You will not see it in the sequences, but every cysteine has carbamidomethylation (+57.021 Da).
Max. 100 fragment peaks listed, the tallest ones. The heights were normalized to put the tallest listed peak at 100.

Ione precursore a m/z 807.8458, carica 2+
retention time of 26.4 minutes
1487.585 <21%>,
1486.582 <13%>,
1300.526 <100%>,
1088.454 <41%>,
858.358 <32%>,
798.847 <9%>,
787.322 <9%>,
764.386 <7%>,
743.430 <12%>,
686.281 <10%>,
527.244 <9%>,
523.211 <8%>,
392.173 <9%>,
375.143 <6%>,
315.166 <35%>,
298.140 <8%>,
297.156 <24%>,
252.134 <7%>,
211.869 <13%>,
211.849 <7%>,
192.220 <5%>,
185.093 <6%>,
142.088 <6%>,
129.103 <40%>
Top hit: KGEPDTEATYMGCR
Confidence in the match: 99%
Next best: nothing close
Modified residues: only the fixed ones; Elemental formula: C65H103N19O25S2; Calculated monoisotopic mass: 1613.6814 Da; Error: -2.7 ppm; Matched intensity: 76%; Bond coverage: 8 of 13; From protein: Anaerobic ribonucleoside triphosphate reductase (nrdD, Q18CJ6); Protein positions: 446-459; Residues whose order the peaks leave open: G2-E3, P4-D5, T6-E7, G12-R14
Labelled peaks: 392.173 -> y3; 523.211 -> y4; 686.281 -> y5; 787.322 -> y6; 858.358 -> y7; 1088.454 -> y9; 1300.526 -> y11; 1486.582 -> y13; 315.166 -> b3; 527.244 -> b5; 375.143 -> y3-NH3; 297.156 -> b3-H2O; 298.140 -> b3-NH3; 798.847 -> prec-H2O++; 1487.585 -> y13 isotope

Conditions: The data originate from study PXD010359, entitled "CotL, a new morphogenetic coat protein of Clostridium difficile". The sample was sourced from Clostridioides difficile 630. Conditions of this sample: strain: 630; material: spores; extract: total spore proteins, urea 8 M. Digest: trypsin. The peptide ions were fragmented by HCD; the mass spectrometer was Q Exactive HF.